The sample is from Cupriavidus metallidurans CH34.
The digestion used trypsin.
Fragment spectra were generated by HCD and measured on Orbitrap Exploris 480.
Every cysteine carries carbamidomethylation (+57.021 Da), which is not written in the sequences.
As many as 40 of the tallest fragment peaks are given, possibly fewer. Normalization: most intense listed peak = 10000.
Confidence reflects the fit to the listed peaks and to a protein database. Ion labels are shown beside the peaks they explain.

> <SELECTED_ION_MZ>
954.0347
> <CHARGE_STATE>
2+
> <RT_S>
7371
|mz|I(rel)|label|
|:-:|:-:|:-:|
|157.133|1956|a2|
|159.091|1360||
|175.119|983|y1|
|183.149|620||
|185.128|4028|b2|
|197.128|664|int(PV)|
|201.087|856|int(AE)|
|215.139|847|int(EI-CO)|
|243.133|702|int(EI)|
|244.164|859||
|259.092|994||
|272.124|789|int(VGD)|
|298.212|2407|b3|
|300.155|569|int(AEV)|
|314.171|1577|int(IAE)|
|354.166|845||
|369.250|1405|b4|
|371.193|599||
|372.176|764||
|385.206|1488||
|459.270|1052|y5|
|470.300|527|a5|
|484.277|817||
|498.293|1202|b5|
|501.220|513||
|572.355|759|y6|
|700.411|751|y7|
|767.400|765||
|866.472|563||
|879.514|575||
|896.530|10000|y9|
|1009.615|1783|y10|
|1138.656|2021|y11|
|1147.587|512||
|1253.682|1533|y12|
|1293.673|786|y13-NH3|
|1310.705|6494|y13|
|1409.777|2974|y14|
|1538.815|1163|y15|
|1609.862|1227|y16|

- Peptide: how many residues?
  19 amino acid residues.

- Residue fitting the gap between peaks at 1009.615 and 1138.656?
  The peaks are 129.041 apart, matching glutamate (E) with residue mass 129.043.

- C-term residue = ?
  Arginine, i.e. R.

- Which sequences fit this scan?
  AIIAEVGDEIPVQLGGGIR (99%)

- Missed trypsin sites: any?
  No, none.

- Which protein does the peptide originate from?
  1-(5-phosphoribosyl)-5-[(5-phosphoribosylamino)methylideneamino] imidazole-4-carboxamide isomerase (hisA, Q1LIB1), residues 68 to 86.